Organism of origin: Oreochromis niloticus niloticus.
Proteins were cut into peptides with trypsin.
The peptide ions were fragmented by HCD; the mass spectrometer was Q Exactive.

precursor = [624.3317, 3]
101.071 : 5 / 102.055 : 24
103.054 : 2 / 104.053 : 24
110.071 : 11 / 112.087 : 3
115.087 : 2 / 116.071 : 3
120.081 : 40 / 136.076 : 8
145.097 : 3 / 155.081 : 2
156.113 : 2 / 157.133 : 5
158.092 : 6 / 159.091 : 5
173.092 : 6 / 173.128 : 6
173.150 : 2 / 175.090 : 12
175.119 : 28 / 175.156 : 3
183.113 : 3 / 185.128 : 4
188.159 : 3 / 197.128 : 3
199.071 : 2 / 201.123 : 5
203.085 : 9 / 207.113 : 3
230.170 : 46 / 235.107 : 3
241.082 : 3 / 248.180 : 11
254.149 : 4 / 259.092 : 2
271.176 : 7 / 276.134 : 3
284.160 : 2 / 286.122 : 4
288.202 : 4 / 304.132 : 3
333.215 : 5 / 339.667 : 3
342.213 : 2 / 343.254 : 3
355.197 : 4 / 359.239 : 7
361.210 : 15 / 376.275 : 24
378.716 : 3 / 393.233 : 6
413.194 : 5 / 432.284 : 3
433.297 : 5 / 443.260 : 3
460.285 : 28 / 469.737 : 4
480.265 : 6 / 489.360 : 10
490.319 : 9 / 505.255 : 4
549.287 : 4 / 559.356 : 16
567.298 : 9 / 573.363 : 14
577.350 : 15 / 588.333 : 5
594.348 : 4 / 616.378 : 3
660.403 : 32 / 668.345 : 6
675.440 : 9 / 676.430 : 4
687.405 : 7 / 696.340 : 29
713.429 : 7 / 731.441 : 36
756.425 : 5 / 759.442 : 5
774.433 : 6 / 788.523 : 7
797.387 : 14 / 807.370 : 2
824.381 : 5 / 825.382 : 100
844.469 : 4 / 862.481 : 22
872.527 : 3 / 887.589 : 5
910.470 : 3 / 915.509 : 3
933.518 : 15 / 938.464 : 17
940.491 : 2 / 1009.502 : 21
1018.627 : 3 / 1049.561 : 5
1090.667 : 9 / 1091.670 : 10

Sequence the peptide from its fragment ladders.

The 3+ precursor ion, m/z 624.3317, has neutral mass 1869.973 Da.

y fragments, read from the C-terminus, starting with one water and one proton (19.018):
y1 175.119: +156.101 = R
y2 288.202: +113.083 = L/I
y3 359.239: +71.037 = A
y4 460.285: +101.046 = T
y5 559.356: +99.071 = V
y6 660.403: +101.047 = T
y7 731.441: +71.038 = A
y8 862.481: +131.040 = M
y9 933.518: +71.037 = A
MH+ exceeds the last y ion by 937.46, corresponding to a stretch of undetermined residues

b ladder from the N-terminus, baseline proton = 1.007:
b1 393.233: +392.226 = Y with the terminal +229.16
b2 480.265: +87.032 = S
b3 567.298: +87.033 = S
b4 696.340: +129.042 = E
b5 825.382: +129.042 = E
b6 938.464: +113.082 = L/I
b7 1009.502: +71.038 = A

Match: (+229.16)-YSSEEIAMATVTALR, calculated mass 1869.971 Da. The ladders do not distinguish L from I.

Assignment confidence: very high
Peak annotations: E immonium at 102.06; M immonium at 104.05; R-NH3 immonium at 112.09; Y immonium at 136.08; internal-AT-CO at 145.10; internal-AT-H2O at 155.08; internal-IA-CO at 157.13; y(1)-NH3 at 158.09; internal-AT at 173.09; internal-TV-CO at 173.13; internal-AM-CO at 175.09; y(1) at 175.12; internal-TV-H2O at 183.11; internal-IA at 185.13; internal-TV at 201.12; internal-AM at 203.09; cleaved tag at 230.17; internal-EE-H2O at 241.08; internal-EE at 259.09; y(2)-NH3 at 271.18; internal-MAT-H2O at 286.12; y(2) at 288.20; internal-MAT at 304.13; y(3)-NH3 at 342.21; y(3) at 359.24; b(1) at 393.23; y(4)-NH3 at 443.26; y(4) at 460.29; b(2) at 480.27; b(3)-H2O at 549.29; y(5) at 559.36; b(3) at 567.30; y(6) at 660.40; a(4) at 668.35; b(4) at 696.34; y(7)-H2O at 713.43; y(7) at 731.44; a(5) at 797.39; b(5)-H2O at 807.37; b(5) at 825.38; y(8)-H2O at 844.47; y(8) at 862.48; a(6) at 910.47; y(9)-H2O at 915.51; y(9) at 933.52; b(6) at 938.46; b(7) at 1009.50